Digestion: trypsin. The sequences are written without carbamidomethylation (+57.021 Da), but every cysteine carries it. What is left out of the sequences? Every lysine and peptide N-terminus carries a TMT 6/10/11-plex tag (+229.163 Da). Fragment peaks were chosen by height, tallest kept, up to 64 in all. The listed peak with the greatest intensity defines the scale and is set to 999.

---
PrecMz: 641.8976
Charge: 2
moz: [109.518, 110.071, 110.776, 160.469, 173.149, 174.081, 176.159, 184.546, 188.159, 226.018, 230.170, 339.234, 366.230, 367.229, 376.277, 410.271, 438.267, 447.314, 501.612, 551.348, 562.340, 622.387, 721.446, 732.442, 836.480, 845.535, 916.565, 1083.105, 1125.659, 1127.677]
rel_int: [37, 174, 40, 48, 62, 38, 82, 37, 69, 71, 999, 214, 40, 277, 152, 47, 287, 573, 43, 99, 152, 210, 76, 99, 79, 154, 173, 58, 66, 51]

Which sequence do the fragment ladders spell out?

The 2+ precursor at m/z 641.8976 corresponds to a neutral mass of 1281.781 Da.

Stepping through the y ions from the C-terminus, beginning from water plus a proton (19.018):
y1 376.277: +357.259 = K(+229.16)
y2 447.314: +71.037 = A
y3 562.340: +115.026 = D
y5 732.442: +170.102 = a gap consistent with A + V, or G + L/I
y6 845.535: +113.093 = L/I
y7 916.565: +71.030 = A
Going from the last y ion to the whole peptide (MH+): 366.22 = H with the terminal +229.16

b-ion series, N-terminus onward, starting at 1.007 (a proton):
b1 367.229: +366.222 = H with the terminal +229.16
b2 438.267: +71.038 = A
b3 551.348: +113.081 = L/I
b4 622.387: +71.039 = A
b5 721.446: +99.059 = V
b6 836.480: +115.034 = D
From the final b ion to the full peptide (MH+, water subtracted): 428.30 = a gap consistent with A + K(+229.16)

The peptide that matches is HALAVDAK, with a calculated mass of 1281.781 Da. Note that the steps do not separate L from I.

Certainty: near certain, 99%
Labelled peaks:
ion	m/z
tag ion	230.170
y2	447.314
b2	438.267
b1	367.229
a1	339.234
b4	622.387
imm H	110.071
y7	916.565
y6	845.535
y1	376.277
y3	562.340
b3	551.348
y5	732.442
b6	836.480
b5	721.446
a2	410.271